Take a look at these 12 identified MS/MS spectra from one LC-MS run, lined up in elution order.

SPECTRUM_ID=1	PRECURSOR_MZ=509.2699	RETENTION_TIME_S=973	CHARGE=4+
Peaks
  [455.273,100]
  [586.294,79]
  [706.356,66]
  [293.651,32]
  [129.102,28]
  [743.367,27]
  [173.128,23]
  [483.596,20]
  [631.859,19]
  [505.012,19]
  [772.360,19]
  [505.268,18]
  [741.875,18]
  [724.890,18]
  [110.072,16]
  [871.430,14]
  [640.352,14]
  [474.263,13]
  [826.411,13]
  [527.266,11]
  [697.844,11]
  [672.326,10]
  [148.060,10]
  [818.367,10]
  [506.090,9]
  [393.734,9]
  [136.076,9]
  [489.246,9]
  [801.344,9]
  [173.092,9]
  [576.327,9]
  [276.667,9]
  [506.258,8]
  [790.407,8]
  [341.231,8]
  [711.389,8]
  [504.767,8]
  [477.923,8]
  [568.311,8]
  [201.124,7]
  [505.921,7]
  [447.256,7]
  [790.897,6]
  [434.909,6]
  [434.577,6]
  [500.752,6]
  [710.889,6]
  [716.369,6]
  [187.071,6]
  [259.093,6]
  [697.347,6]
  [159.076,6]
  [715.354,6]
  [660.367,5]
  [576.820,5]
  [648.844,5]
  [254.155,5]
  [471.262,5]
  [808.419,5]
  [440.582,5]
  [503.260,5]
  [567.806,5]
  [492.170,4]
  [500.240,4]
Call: RLANPAGGRPGSKGEPGRAAD
Estimated probability: 99%
Modified residues: none
Elemental formula: C83H140N32O28
Precursor mass error: -0.5 ppm
Measured neutral mass: 2033.050 Da
Labelled peaks: 187.071 = y_2-H2O, 276.667 = b_5 2+, 293.651 = y_6 2+, 341.231 = b_3, 440.582 = b_14 3+, 447.256 = b_9 2+, 455.273 = b_4, 483.596 = b_15 3+, 489.246 = y_5, 504.767 = p-H2O 4+, 505.012 = p-NH3 4+, 505.268 = p-NH3 4+ isotope, 527.266 = y_17 3+, 567.806 = b_12 2+, 586.294 = y_6, 631.859 = b_13 2+, 660.367 = b_14 2+, 697.347 = y_15-H2O 2+, 697.844 = y_15-NH3 2+, 706.356 = y_15 2+, 724.890 = b_15 2+, 741.875 = y_16 2+, 772.360 = y_8, 790.407 = y_17 2+

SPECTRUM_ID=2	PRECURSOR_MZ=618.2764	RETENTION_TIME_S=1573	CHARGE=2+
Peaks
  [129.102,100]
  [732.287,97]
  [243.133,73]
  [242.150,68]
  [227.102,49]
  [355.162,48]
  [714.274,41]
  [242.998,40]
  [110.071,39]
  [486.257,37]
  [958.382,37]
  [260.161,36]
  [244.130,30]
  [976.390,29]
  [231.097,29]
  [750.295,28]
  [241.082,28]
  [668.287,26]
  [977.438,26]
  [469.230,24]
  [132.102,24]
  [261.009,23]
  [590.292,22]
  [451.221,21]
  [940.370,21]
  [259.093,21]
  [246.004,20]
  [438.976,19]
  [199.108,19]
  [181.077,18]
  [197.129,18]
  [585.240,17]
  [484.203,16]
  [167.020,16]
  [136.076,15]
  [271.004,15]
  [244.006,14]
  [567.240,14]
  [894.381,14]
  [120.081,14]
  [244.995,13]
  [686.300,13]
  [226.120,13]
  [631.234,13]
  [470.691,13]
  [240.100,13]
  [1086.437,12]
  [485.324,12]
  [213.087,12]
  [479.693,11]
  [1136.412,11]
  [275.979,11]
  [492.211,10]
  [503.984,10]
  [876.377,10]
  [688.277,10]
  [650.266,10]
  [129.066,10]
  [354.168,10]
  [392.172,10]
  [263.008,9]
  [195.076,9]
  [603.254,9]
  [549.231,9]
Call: EEDKM(ox)TPEQL
Estimated probability: 90%
Modified residues: oxidation on M5
Elemental formula: C50H82N12O22S
Precursor mass error: -0.4 ppm
Measured neutral mass: 1234.538 Da
Labelled peaks: 132.102 = y_1, 231.097 = a_2, 241.082 = b_2-H2O, 242.150 = y_2-H2O, 243.133 = y_2-NH3, 259.093 = b_2, 260.161 = y_2, 355.162 = int. PEQ, 469.230 = y_4-NH3, 479.693 = b_8-H2O 2+, 484.203 = b_4-H2O, 486.257 = y_4, 492.211 = int. DKM(ox)T, 631.234 = b_5-H2O, 686.300 = b_6-CH4SO, 732.287 = b_6-H2O, 750.295 = b_6, 958.382 = b_8-H2O, 976.390 = b_8, 1086.437 = b_9-H2O

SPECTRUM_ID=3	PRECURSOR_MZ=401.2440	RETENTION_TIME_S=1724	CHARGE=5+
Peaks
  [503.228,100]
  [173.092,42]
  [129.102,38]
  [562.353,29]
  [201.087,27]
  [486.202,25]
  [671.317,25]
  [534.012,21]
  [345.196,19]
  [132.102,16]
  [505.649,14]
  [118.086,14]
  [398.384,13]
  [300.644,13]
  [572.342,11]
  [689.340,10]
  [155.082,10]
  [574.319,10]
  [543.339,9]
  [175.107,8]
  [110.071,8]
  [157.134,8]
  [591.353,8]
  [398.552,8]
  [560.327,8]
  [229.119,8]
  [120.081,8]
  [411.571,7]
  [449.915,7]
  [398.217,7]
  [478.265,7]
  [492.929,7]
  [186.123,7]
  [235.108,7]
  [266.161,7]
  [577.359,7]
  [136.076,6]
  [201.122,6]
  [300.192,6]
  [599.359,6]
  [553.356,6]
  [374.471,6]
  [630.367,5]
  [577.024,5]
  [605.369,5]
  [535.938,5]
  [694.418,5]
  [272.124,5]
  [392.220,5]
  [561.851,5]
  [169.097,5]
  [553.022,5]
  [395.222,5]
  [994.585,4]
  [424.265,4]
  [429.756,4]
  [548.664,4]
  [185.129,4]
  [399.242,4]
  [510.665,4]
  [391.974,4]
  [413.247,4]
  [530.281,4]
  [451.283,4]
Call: AEALIKHKPSVKGRAQLGV
Estimated probability: 90%
Modified residues: none
Elemental formula: C89H156N28O24
Precursor mass error: -0.6 ppm
Measured neutral mass: 2001.184 Da
Labelled peaks: 110.071 = imm(H), 118.086 = y_1, 173.092 = a_2, 175.107 = y_2, 201.087 = b_2, 272.124 = b_3, 572.342 = b_16 3+

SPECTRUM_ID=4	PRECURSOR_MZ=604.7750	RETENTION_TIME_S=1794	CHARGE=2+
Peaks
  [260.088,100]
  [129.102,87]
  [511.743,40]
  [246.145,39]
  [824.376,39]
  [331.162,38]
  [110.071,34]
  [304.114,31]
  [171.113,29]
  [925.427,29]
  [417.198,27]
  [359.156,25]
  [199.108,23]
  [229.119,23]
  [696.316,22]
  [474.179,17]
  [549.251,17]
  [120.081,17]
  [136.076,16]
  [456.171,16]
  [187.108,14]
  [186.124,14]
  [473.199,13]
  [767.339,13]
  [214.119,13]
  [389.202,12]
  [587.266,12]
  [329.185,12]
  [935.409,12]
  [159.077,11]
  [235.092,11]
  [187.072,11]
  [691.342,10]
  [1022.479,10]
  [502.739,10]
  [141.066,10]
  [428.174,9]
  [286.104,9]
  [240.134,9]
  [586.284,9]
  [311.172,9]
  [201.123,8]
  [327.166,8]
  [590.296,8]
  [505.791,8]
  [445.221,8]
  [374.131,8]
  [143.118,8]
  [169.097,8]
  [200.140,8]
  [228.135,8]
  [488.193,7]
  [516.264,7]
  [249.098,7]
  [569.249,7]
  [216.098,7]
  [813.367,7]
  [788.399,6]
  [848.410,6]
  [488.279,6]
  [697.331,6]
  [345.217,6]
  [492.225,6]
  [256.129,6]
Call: ADPTGAFGKETD
Estimated probability: 99%
Modified residues: none
Elemental formula: C51H77N13O21
Precursor mass error: -0.2 ppm
Measured neutral mass: 1207.535 Da
Labelled peaks: 120.081 = imm(F), 159.077 = a_2, 187.072 = b_2, 235.092 = y_2, 256.129 = a_3, 327.166 = int. PTGA, 492.225 = y_4, 502.739 = y_10-H2O 2+, 511.743 = y_10 2+, 549.251 = y_5, 569.249 = y_11 2+, 696.316 = y_6, 824.376 = y_8, 925.427 = y_9, 1022.479 = y_10

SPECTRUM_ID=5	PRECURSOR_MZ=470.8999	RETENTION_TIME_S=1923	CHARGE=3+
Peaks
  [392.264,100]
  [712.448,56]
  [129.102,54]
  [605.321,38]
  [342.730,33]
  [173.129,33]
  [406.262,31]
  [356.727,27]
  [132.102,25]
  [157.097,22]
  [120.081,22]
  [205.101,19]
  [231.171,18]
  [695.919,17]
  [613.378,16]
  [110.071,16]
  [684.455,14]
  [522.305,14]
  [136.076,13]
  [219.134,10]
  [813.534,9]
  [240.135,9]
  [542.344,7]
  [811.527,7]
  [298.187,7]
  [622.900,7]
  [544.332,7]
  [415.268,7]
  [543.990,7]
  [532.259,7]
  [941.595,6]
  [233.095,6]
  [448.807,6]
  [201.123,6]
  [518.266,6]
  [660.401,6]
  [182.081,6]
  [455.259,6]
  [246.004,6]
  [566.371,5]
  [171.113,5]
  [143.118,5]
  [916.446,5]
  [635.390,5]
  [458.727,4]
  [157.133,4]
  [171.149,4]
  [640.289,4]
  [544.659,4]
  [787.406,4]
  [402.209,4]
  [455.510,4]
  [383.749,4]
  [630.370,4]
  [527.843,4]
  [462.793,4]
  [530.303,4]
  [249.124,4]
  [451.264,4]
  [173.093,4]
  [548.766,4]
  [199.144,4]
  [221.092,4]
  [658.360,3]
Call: SRGTKQEEFESI
Estimated probability: 90%
Modified residues: none
Elemental formula: C59H95N17O23
Precursor mass error: -0.6 ppm
Measured neutral mass: 1409.678 Da
Labelled peaks: 120.081 = imm(F), 132.102 = y_1, 201.123 = y_2-H2O, 219.134 = y_2, 402.209 = b_4, 458.727 = b_8 2+, 530.303 = b_5, 532.259 = b_9 2+, 630.370 = a_6, 658.360 = b_6, 787.406 = b_7, 916.446 = b_8

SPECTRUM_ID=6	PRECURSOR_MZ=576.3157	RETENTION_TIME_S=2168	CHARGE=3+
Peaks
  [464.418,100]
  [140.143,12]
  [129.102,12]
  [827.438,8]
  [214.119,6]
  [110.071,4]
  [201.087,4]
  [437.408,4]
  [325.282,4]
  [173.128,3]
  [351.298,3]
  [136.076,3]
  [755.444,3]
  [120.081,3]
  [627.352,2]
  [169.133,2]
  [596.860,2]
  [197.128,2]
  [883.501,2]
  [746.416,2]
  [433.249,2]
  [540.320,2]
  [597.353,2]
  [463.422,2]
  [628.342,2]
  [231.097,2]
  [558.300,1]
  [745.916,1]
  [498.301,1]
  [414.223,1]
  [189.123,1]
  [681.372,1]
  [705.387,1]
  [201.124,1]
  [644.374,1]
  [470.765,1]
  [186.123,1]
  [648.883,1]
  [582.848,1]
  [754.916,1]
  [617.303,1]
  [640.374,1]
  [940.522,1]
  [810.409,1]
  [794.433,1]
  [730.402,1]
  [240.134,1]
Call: REVLEKQPVLSQTEA
Estimated probability: 90%
Modified residues: none
Elemental formula: C74H127N21O26
Precursor mass error: -0.5 ppm
Measured neutral mass: 1725.925 Da
Labelled peaks: 201.087 = y_2-H2O, 433.249 = b_7-H2O 2+, 498.301 = b_4, 540.320 = b_9 2+, 596.860 = b_10 2+, 627.352 = b_5, 640.374 = b_11 2+, 745.916 = b_13-H2O 2+, 746.416 = b_13-NH3 2+, 754.916 = b_13 2+, 755.444 = b_6, 883.501 = b_7

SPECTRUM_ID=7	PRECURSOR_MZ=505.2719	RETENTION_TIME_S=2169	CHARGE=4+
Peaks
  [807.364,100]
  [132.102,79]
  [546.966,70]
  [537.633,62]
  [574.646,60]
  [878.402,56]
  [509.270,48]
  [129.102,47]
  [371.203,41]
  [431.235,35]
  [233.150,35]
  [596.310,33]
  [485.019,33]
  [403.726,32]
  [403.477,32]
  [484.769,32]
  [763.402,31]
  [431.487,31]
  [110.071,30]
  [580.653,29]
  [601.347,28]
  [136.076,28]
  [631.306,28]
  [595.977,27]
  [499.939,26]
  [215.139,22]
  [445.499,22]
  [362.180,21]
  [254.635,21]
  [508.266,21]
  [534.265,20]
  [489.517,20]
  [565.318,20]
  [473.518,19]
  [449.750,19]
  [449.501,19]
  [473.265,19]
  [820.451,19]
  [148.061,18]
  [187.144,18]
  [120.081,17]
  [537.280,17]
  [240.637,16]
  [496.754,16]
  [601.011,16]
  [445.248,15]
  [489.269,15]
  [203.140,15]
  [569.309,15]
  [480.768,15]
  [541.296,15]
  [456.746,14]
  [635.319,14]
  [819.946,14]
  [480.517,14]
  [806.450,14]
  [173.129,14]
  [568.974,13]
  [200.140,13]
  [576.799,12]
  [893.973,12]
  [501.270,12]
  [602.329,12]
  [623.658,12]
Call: RVDHSQNQKRLYIM(ox)TL
Estimated probability: 90%
Modified residues: oxidation on M14
Elemental formula: C86H144N28O26S
Precursor mass error: +2.9 ppm
Measured neutral mass: 2017.058 Da
Labelled peaks: 110.071 = imm(H), 120.081 = b_2-NH3 2+, 132.102 = y_1, 136.076 = imm(Y), 215.139 = y_2-H2O, 233.150 = y_2, 254.635 = b_4 2+, 362.180 = b_6 2+, 371.203 = b_3, 489.269 = p-CH4SO 4+, 489.517 = p-CH4SO 4+ isotope, 508.266 = b_4, 509.270 = b_12 3+, 546.966 = b_13 3+, 595.977 = b_14 3+, 596.310 = b_14 3+ isotope, 763.402 = b_12 2+, 819.946 = b_13 2+, 820.451 = b_13 2+ isotope

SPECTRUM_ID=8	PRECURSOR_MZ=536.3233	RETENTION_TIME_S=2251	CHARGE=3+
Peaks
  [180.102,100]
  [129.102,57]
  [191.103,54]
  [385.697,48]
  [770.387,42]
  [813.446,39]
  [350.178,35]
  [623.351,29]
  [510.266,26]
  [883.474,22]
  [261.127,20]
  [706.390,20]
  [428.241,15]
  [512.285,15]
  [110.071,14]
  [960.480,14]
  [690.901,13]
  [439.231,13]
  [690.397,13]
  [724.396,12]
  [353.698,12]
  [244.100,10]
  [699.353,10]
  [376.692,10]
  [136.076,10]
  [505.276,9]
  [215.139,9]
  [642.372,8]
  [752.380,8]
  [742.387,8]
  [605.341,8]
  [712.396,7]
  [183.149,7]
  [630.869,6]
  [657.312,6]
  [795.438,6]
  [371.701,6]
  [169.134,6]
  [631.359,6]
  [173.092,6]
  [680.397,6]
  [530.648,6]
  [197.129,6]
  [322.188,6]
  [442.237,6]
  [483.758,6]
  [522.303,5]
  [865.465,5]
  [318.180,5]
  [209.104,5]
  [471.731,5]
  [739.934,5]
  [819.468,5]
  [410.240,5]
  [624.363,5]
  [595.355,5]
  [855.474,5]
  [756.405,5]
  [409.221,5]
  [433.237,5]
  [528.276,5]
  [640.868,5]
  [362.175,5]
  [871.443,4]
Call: KVVDSLYNKAKKLT
Estimated probability: 90%
Modified residues: none
Elemental formula: C73H127N19O21
Precursor mass error: +1.7 ppm
Measured neutral mass: 1605.948 Da
Labelled peaks: 136.076 = imm(Y), 215.139 = y_2-H2O, 530.648 = p-NH3 3+, 624.363 = b_6-H2O, 640.868 = y_11 2+, 642.372 = b_6, 690.397 = y_12 2+, 690.901 = y_12 2+ isotope, 739.934 = y_13 2+
Probably mixed in: LM(ox)TTVHAITA/2 at m/z 537.29, with 191.103 = y_2, 261.127 = b_2, 362.175 = b_3, 512.285 = y_5, 699.353 = b_6, 712.396 = y_7, 770.387 = b_7, 813.446 = y_8, 883.474 = b_8, 960.480 = y_9

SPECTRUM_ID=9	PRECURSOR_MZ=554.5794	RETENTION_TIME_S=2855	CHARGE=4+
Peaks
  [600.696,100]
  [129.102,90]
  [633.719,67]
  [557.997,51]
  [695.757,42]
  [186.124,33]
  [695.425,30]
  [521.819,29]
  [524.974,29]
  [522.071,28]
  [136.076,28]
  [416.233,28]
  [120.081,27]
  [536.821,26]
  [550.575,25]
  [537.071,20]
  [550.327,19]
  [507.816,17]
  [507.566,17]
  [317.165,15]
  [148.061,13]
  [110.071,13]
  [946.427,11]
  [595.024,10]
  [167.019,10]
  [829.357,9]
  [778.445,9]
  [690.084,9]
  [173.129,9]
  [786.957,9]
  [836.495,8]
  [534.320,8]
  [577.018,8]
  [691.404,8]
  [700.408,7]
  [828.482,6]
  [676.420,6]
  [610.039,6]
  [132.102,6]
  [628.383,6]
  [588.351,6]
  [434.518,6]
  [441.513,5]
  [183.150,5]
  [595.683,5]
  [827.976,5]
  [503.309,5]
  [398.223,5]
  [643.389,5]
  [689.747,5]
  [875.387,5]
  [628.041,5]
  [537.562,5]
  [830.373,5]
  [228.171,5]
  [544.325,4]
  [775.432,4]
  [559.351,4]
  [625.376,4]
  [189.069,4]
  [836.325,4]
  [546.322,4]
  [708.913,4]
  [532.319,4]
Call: MGKVKVGVNGFGRIGRLVTRA
Estimated probability: 90%
Modified residues: none
Elemental formula: C97H171N33O24S
Precursor mass error: -0.5 ppm
Measured neutral mass: 2214.288 Da
Labelled peaks: 120.081 = imm(F), 186.124 = int. GK, 189.069 = b_2, 228.171 = int. KV, 317.165 = b_3, 398.223 = b_4-H2O, 416.233 = b_4, 507.566 = y_19 4+, 507.816 = y_19 4+ isotope, 521.819 = y_20 4+, 522.071 = y_20 4+ isotope, 524.974 = y_15 3+, 544.325 = b_5, 550.327 = p-NH3 4+, 550.575 = p-NH3 4+ isotope, 557.997 = y_16 3+, 559.351 = y_5, 600.696 = y_17 3+, 633.719 = y_18 3+, 643.389 = b_6, 676.420 = y_19 3+, 695.425 = y_20 3+, 695.757 = y_20 3+ isotope, 708.913 = y_13 2+, 778.445 = y_15-NH3 2+, 786.957 = y_15 2+, 827.976 = y_16-NH3 2+, 828.482 = y_16-NH3 2+ isotope, 836.495 = y_16 2+

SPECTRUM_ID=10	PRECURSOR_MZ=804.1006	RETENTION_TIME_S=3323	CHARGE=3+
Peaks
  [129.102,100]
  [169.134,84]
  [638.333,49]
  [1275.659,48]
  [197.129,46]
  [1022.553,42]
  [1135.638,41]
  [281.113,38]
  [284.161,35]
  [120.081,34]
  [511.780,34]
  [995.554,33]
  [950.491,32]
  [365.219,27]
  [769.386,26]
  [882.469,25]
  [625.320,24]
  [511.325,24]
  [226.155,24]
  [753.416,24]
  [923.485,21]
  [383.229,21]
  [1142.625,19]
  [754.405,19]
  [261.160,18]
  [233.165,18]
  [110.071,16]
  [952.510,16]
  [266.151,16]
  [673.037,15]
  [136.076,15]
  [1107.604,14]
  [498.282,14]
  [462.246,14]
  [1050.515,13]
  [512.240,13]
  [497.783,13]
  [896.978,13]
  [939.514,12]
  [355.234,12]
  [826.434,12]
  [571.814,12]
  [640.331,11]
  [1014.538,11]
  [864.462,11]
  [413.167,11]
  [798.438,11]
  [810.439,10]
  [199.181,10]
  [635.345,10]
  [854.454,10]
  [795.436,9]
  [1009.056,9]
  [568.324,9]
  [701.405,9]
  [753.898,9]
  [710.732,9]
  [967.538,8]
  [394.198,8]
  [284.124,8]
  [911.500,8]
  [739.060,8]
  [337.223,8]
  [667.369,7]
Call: PVSVKPGEEVIPKDENGKILFD
Estimated probability: 99%
Modified residues: none
Elemental formula: C109H176N26O35
Precursor mass error: +0.3 ppm
Measured neutral mass: 2409.280 Da
Labelled peaks: 120.081 = imm(F), 169.134 = a_2, 197.129 = b_2, 226.155 = int. KP, 233.165 = int. LF-CO, 261.160 = int. LF, 266.151 = b_3-H2O, 281.113 = y_2, 284.124 = int. PGE, 284.161 = b_3, 355.234 = a_4, 365.219 = b_4-H2O, 383.229 = b_4, 394.198 = y_3, 413.167 = int. PGEE, 462.246 = b_9 2+, 511.325 = b_5, 511.780 = b_10 2+, 512.240 = int. PGEEV, 568.324 = b_11 2+, 625.320 = int. PGEEVI, 638.333 = y_11 2+, 923.485 = b_9, 950.491 = y_17 2+, 952.510 = b_18 2+, 1009.056 = b_19 2+, 1014.538 = y_18 2+, 1022.553 = b_10, 1050.515 = y_9, 1135.638 = b_11, 1275.659 = y_11

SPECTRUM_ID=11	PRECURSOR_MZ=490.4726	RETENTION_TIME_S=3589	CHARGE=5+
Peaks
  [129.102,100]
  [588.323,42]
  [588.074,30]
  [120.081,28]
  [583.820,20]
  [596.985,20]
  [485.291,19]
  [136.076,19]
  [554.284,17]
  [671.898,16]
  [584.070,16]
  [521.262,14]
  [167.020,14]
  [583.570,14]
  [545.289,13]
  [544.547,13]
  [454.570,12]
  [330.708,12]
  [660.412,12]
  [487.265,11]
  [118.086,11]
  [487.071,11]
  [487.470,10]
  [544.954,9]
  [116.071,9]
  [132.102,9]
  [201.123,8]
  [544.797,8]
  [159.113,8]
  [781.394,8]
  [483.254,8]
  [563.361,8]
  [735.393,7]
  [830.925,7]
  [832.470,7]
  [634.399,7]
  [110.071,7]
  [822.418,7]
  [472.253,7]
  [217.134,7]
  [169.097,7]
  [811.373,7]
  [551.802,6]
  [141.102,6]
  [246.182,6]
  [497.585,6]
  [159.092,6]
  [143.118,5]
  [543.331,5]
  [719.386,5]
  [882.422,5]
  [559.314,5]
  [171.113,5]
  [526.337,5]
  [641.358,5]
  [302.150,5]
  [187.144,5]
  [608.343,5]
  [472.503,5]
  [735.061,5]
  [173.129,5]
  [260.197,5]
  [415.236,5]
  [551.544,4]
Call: DRFRDSILRSDEAVKPFGLKV
Estimated probability: 90%
Modified residues: none
Elemental formula: C109H178N32O32
Precursor mass error: -0.8 ppm
Measured neutral mass: 2447.327 Da
Labelled peaks: 118.086 = y_1, 120.081 = imm(F), 246.182 = y_2, 302.150 = int. PFG, 330.708 = y_6 2+, 415.236 = int. PFGL, 454.570 = b_11 3+, 472.253 = int. RDSI, 487.071 = p-NH3 5+, 497.585 = b_12 3+, 521.262 = b_13 3+, 543.331 = int. PFGLK, 554.284 = b_14 3+, 563.361 = y_5, 596.985 = b_15 3+, 660.412 = y_6, 735.061 = b_19 3+, 735.393 = b_19 3+ isotope, 781.394 = b_13 2+, 822.418 = b_14-NH3 2+, 830.925 = b_14 2+

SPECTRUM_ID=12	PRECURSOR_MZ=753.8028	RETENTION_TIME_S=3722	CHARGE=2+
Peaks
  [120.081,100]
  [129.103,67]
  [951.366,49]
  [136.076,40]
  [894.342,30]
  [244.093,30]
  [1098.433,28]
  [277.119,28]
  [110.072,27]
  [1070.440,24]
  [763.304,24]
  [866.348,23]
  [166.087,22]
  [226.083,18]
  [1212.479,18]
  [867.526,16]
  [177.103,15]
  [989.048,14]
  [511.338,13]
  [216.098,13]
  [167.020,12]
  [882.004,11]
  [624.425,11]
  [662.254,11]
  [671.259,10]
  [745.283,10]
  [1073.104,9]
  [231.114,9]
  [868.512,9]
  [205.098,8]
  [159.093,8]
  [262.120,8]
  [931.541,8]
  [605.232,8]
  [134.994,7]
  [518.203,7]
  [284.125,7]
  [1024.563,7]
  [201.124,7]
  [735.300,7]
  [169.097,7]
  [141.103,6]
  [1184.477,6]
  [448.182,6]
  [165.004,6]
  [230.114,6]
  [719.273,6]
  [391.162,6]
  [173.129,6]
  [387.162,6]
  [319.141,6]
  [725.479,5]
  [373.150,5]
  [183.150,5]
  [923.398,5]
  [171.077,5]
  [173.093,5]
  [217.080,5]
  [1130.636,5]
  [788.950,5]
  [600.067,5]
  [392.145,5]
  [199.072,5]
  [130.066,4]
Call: DRDMSGTMGFNEF
Estimated probability: 99%
Modified residues: none
Elemental formula: C62H91N17O23S2
Precursor mass error: -0.3 ppm
Measured neutral mass: 1505.591 Da
Labelled peaks: 120.081 = imm(F), 166.087 = y_1, 177.103 = int. GF-CO, 205.098 = int. GF, 216.098 = int. NE-CO, 226.083 = int. NE-H2O, 244.093 = int. NE, 262.120 = int. FN, 277.119 = y_2-H2O, 319.141 = int. GFN, 373.150 = b_7-H2O 2+, 387.162 = b_3, 391.162 = y_3-H2O, 392.145 = y_3-NH3, 448.182 = int. GFNE, 518.203 = b_4, 605.232 = b_5, 662.254 = b_6, 671.259 = b_12 2+, 745.283 = p-NH3 2+, 763.304 = b_7, 866.348 = a_8, 894.342 = b_8, 951.366 = b_9, 1070.440 = a_10, 1098.433 = b_10, 1184.477 = a_11, 1212.479 = b_11

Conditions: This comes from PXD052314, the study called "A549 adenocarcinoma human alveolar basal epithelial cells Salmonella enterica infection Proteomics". Species in the dataset: Escherichia coli and Homo sapiens. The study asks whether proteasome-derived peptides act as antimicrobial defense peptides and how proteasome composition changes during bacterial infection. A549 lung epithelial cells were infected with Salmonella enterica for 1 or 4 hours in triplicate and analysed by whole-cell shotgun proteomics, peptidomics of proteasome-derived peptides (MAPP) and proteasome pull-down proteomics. Conditions of this sample: strain: A549; material: cells. Protease digestion: not performed. Instrument and fragmentation method: Orbitrap Exploris 480, HCD.